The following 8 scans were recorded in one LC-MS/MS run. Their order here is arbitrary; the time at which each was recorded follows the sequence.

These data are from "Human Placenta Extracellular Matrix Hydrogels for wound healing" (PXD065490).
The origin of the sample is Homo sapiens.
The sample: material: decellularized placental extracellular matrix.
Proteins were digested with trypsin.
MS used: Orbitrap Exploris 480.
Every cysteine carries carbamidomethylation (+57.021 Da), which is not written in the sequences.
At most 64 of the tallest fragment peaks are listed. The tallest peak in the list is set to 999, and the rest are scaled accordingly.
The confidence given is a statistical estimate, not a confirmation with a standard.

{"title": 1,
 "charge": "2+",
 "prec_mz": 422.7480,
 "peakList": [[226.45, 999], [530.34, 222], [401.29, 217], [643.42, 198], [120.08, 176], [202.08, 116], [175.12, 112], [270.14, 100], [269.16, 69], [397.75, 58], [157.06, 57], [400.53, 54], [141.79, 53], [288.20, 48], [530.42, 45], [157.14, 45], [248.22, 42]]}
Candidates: {"SNLELLR": "99%"}
Fragment annotation: 175.12 y1+; 202.08 b2+; 288.20 y2+; 401.29 y3+; 643.42 y5+
Retention time: 73.5 min

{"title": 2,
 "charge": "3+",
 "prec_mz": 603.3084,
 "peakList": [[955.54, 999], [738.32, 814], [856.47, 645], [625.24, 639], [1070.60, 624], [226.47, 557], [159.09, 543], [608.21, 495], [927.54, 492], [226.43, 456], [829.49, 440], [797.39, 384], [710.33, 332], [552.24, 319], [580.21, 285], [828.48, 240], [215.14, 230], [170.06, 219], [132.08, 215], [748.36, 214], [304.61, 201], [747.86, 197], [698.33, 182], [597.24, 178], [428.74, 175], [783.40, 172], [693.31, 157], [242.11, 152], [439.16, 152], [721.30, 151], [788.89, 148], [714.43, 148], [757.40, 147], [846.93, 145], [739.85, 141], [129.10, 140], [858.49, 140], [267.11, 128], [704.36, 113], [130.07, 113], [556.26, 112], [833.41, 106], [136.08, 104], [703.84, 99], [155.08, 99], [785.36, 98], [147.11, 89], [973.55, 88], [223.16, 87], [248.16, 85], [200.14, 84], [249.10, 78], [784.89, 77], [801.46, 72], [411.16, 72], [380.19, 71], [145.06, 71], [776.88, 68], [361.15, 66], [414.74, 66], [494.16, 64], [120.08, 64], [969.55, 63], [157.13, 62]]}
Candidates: {"WGDEHIPGSPYRVVVP": "99%"}
Fragment annotation: 136.08 immonium Y; 159.09 immonium W; 215.14 y2+; 242.11 internal PGS; 380.19 internal EHI; 439.16 internal GDEH; 597.24 a5+; 625.24 b5+; 698.33 b12++; 710.33 a6+; 714.43 internal PYRVVV; 738.32 b6+; 747.86 b13++; 748.36 b13++ isotope; 788.89 b14-NH3++; 797.39 b14++; 829.49 y7+; 846.93 b15++; 955.54 y9-H2O+; 973.55 y9+; 1070.60 y10+
Retention time: 101.2 min

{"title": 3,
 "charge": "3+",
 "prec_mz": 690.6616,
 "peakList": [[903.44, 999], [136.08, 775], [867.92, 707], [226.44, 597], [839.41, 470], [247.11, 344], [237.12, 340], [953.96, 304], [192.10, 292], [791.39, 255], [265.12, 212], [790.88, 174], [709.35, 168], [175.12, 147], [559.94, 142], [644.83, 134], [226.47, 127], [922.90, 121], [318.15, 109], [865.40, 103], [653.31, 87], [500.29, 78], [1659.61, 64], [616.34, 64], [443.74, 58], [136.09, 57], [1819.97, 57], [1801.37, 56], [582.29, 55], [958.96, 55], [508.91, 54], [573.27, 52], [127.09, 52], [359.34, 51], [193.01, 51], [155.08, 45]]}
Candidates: {"YTAGPYECEIRNPVSASR": "99%"}
Fragment annotation: 127.09 internal GP-CO; 136.08 immonium Y; 155.08 internal GP; 175.12 y1+; 237.12 a2+; 247.11 b2-H2O+; 265.12 b2+; 318.15 b3-H2O+; 443.74 y8++; 500.29 y9++; 616.34 y6+; 644.83 y11++; 709.35 y12++; 790.88 y13++; 791.39 y13++ isotope; 839.41 y14++; 867.92 y15++; 903.44 y16++; 953.96 y17++
Retention time: 87.8 min

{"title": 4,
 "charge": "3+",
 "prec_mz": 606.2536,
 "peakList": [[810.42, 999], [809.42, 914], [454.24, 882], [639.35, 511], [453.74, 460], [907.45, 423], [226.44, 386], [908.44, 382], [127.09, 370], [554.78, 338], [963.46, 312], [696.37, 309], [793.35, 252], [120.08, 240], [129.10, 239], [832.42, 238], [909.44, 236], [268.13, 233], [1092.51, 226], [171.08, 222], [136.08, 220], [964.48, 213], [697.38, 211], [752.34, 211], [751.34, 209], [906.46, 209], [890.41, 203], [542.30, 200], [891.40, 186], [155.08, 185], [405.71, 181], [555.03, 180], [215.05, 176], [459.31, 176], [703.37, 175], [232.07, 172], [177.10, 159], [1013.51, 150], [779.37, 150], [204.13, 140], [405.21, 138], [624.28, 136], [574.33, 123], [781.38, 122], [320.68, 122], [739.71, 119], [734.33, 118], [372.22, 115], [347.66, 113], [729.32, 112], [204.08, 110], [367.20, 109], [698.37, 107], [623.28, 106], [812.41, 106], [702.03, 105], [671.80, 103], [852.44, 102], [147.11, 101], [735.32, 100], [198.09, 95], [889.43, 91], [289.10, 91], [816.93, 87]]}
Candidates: {"ACGADSYEMEEDGVRK": "99%"}
Fragment annotation: 129.10 y1-H2O+; 136.08 immonium Y; 147.11 y1+; 204.08 a2+; 232.07 b2+; 289.10 b3+; 459.31 y4+; 574.33 y5+; 671.80 y11++; 703.37 y6+; 729.32 y12++; 793.35 y14++; 832.42 y7+; 963.46 y8+; 1092.51 y9+
Retention time: 8.8 min

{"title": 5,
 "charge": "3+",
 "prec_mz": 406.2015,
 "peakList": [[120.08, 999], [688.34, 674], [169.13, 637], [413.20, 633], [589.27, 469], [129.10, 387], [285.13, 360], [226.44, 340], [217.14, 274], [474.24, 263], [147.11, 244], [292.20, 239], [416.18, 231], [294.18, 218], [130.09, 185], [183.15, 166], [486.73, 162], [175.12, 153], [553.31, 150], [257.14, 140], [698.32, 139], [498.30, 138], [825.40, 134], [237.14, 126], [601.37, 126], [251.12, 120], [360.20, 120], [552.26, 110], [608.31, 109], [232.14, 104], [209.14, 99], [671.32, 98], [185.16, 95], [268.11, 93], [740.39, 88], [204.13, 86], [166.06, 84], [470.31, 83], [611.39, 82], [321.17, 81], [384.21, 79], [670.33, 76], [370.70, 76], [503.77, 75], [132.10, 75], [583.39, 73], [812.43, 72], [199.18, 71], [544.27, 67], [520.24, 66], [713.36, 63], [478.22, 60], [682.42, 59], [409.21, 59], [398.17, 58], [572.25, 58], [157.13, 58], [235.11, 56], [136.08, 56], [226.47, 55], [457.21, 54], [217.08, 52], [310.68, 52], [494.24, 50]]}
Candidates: {"LMFHVDNGAGR": "99%"}
Fragment annotation: 120.08 immonium F; 175.12 y1+; 209.14 internal HV-CO; 217.14 a2+; 232.14 y2+; 237.14 internal HV; 257.14 internal FH-CO; 285.13 internal FH; 360.20 y4+; 413.20 y8++; 416.18 internal MFH; 457.21 y5-NH3+; 474.24 y5+; 478.22 y9-NH3++; 486.73 y9++; 552.26 y10++; 572.25 y6-NH3+; 589.27 y6+; 670.33 y7-H2O+; 671.32 y7-NH3+; 688.34 y7+; 825.40 y8+
Retention time: 94.2 min

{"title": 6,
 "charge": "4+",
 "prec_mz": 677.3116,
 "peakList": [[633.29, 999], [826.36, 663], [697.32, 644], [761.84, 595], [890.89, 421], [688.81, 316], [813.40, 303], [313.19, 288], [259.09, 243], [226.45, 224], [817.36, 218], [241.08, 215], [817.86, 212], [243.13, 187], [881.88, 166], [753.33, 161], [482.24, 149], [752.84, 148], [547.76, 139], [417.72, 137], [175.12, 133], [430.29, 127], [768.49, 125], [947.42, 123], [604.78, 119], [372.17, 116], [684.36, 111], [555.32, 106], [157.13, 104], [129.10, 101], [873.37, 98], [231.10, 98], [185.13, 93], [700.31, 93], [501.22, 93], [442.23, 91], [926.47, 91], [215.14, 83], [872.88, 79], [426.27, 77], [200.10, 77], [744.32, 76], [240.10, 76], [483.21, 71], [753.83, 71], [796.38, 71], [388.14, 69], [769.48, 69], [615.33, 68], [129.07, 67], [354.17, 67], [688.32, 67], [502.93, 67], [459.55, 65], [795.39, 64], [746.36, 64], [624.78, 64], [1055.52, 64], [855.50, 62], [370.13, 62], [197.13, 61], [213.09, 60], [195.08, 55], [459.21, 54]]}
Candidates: {"IAQLEEELEEEQGNMEAMSDRVR": "99%"}
Fragment annotation: 157.13 a2+; 175.12 y1+; 185.13 b2+; 200.10 internal AQ; 215.14 internal LE-CO; 231.10 internal EE-CO; 241.08 internal EE-H2O; 243.13 internal LE; 259.09 internal EE; 313.19 b3+; 354.17 internal LEE-H2O; 370.13 internal EEE-H2O; 372.17 internal LEE; 388.14 internal EEE; 417.72 y7++; 426.27 b4+; 430.29 y3+; 442.23 internal AQLE; 482.24 y8++; 501.22 internal LEEE; 547.76 y9++; 555.32 b5+; 604.78 y10++; 615.33 y5-NH3+; 624.78 y11-NH3++; 633.29 y11++; 684.36 b6+; 688.32 y12-H2O++; 688.81 y12-NH3++; 697.32 y12++; 746.36 y6-NH3+; 752.84 y13-H2O++; 753.33 y13-NH3++; 761.84 y13++; 795.39 b7-H2O+; 796.38 b7-NH3+; 813.40 b7+; 817.36 y14-H2O++; 817.86 y14-NH3++; 826.36 y14++; 881.88 y15-H2O++; 890.89 y15++; 947.42 y16++; 1055.52 b9+
Retention time: 98.6 min

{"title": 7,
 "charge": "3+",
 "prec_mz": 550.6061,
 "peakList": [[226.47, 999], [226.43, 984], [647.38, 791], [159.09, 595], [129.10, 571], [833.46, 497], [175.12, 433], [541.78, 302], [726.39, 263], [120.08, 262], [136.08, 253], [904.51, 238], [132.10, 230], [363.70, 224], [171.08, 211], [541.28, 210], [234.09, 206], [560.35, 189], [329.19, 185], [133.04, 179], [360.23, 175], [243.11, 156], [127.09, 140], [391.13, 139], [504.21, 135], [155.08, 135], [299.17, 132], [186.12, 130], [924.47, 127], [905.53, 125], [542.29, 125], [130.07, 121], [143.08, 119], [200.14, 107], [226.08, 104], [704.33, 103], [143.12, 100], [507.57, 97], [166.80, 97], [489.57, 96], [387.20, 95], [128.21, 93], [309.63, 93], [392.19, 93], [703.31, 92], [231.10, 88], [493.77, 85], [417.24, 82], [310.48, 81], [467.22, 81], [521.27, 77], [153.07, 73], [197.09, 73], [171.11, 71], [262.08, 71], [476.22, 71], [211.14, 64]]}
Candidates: {"CTELNQAWSSLGKR": "99%"}
Fragment annotation: 133.04 a1+; 159.09 immonium W; 175.12 y1+; 234.09 a2+; 262.08 b2+; 360.23 y3+; 391.13 b3+; 417.24 y7++; 476.22 a4+; 504.21 b4+; 560.35 y5+; 647.38 y6+; 833.46 y7+
Retention time: 93.6 min

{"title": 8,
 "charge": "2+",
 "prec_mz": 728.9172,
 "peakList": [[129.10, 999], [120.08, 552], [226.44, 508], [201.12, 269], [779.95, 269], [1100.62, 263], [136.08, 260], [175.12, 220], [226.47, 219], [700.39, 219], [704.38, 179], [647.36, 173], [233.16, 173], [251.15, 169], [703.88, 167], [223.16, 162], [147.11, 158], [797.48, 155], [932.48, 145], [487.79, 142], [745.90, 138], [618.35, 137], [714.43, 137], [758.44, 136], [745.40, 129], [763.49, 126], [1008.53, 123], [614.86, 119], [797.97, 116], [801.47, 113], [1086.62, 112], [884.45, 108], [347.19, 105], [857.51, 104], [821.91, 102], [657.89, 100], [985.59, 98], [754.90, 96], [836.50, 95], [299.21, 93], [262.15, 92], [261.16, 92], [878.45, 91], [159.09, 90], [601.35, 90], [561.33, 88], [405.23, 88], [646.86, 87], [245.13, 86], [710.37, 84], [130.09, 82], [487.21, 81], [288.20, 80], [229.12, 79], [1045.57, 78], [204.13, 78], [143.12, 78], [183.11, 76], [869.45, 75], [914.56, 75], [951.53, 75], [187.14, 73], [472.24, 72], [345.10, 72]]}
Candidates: {"DLKDAIEVLIAEK": "99%"}
Fragment annotation: 129.10 y1-H2O+; 130.09 y1-NH3+; 147.11 y1+; 201.12 a2+; 229.12 b2+; 347.19 y3+; 472.24 b4+; 614.86 y11++; 646.86 b12-H2O++; 647.36 b12-NH3++; 801.47 y7+; 914.56 y8+; 985.59 y9+; 1100.62 y10+
Retention time: 102.7 min